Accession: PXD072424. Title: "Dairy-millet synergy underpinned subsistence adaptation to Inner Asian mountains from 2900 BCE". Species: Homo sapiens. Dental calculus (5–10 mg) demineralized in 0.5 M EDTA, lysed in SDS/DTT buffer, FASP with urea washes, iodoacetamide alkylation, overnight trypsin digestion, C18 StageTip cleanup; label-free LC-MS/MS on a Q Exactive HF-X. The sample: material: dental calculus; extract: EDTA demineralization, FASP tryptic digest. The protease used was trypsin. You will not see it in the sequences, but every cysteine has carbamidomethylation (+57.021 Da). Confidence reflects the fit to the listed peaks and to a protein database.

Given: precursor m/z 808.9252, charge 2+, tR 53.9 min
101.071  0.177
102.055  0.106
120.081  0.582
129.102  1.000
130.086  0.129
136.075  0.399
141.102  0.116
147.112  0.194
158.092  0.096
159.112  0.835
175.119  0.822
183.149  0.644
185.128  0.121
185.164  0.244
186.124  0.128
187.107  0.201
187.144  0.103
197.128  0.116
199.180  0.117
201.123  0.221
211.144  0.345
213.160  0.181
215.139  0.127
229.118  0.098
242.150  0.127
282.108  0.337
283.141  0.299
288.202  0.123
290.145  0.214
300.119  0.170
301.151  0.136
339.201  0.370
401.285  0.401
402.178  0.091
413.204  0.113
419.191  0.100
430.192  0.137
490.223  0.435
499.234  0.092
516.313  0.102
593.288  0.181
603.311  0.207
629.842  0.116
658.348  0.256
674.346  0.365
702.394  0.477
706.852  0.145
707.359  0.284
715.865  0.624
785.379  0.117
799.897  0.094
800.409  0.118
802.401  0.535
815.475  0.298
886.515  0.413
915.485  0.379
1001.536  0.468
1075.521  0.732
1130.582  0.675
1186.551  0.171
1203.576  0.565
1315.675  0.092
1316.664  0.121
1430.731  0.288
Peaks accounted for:
- y1, 175.12
- y2, 288.20
- y3, 401.29
- y4, 516.31
- y5, 702.39
- y6, 815.48
- y7, 886.52
- y8, 1001.54
- y9, 1130.58
- y10++, 629.84
- y11++, 658.35
- y12, 1430.73
- y12++, 715.87
- b2, 187.11
- y1-NH3, 158.09
- a2, 159.11
- prec-NH3++, 800.41
- internal N(deam)GK, 301.15
- internal N(deam)GKE, 430.19
- imm. E, 102.06
Assignment: SVN(deam)GKEDAIWN(deam)LLR
Confidence: 0.70
Alternatives: SVNGKEDAIWN(deam)LLR with an M+1 precursor (confidence 0.10)
The 1 Da shift has two readings: isotope or deamidation.